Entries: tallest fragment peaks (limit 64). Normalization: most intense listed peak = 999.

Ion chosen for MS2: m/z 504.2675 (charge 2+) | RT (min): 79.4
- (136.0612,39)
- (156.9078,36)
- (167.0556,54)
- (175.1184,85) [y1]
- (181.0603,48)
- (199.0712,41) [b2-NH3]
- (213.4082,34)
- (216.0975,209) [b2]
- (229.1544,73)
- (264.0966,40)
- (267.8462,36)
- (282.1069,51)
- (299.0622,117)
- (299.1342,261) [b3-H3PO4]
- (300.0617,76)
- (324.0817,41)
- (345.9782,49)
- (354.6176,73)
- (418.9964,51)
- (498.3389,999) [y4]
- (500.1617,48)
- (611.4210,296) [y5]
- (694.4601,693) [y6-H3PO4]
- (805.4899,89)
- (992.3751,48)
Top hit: SQT[Phospho]LPIIR, 0.99
PTMs: phosphorylation on T3 | Share of listed intensity explained: 72% | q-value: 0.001 | Neutral mass: 1006.520 Da | Stretches of unproven order: S1-Q2, P5-I7

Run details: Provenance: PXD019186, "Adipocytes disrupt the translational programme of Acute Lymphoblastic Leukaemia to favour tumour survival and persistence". Organism of origin: Homo sapiens. The sample was digested using trypsin. The instrument used was Q Exactive.